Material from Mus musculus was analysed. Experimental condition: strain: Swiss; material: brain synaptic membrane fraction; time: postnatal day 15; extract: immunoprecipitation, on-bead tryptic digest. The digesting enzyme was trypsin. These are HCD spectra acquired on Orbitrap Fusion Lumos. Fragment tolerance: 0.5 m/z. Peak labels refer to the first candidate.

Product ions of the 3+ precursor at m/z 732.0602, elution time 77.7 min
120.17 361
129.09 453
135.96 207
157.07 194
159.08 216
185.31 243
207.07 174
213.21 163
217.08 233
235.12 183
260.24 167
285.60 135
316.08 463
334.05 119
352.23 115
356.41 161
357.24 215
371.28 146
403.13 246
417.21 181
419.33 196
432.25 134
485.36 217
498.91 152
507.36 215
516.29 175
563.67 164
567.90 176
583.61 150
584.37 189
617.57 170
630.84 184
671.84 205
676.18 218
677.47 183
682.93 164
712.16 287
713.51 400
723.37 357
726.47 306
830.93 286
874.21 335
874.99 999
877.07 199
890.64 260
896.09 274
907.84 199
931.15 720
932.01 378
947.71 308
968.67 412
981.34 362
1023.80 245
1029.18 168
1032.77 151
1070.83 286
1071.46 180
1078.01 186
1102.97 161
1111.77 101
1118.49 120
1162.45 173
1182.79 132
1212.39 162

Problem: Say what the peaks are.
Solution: {"F immonium": 120.17, "y1-H2O": 129.09, "a2": 207.07, "b2-H2O": 217.08, "b2": 235.12, "y2": 260.24, "b3-H2O": 316.08, "b3": 334.05, "y3": 357.24, "y4": 485.36, "b5-H2O": 516.29, "y5": 584.37, "y12(2+)": 723.37, "p-H2O(3+)": 726.47, "y14(2+)": 830.93, "y15(2+)": 874.21, "y16(2+)": 931.15, "y10": 1182.79}

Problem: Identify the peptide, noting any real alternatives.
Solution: FSVISSEDFDQELIVKPIK
Estimated probability: 99%
Alternatives: none in contention